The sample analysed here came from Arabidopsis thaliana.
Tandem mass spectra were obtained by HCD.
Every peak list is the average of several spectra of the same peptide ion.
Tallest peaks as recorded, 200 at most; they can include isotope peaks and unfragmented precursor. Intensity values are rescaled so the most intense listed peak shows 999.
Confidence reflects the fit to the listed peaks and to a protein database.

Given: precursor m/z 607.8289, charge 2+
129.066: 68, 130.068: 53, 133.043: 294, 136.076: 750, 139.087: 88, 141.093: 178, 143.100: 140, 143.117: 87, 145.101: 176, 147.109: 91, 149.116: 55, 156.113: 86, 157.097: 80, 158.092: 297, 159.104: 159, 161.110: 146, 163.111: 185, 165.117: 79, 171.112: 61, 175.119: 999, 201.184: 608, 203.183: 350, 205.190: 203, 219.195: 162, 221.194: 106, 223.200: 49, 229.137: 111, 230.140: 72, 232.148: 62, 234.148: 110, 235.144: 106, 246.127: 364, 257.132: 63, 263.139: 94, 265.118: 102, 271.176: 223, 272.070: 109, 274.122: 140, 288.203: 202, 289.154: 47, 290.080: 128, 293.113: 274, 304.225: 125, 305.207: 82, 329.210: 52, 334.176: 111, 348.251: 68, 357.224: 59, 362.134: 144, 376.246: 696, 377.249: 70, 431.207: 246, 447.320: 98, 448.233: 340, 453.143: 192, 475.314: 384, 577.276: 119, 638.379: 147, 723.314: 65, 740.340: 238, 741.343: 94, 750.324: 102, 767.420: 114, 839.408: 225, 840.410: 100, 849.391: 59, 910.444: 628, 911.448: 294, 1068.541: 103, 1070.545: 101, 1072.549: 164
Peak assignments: 175.119: y1 | 288.203: y2 | 448.233: y3 | 577.276: y4 | 740.340: y5 | 839.408: y6 | 376.246: b1 | 475.314: b2 | 638.379: b3 | 767.420: b4 | 158.092: y1-NH3 | 271.176: y2-NH3 | 431.207: y3-NH3 | 723.314: y5-NH3 | 348.251: a1 | 447.320: a2 | 235.144: VY-CO internal | 246.127: C(+57.02)L-CO internal | 263.139: VY internal | 265.118: YE-CO internal | 272.070: EC(+57.02)-H2O internal | 274.122: C(+57.02)L internal | 290.080: EC(+57.02) internal | 293.113: YE internal | 453.143: YEC(+57.02) internal | 133.043: imm C(cam) | 136.076: imm Y | 305.207: intact tag | 377.249: b1 13C | 741.343: y5 13C | 840.410: y6 13C
Ranking: {"(+304.21)-AVYEC(+57.02)LR": "99%"}
PTMs: an iTRAQ 8-plex tag on the N-terminus and carbamidomethylation on C5
Molecular formula: C46[13C]7H87N14[15N]O15S
Calculated mass: 1213.6432 Da
Bonds covered: 6 of 6
Residues the ladder does not order: none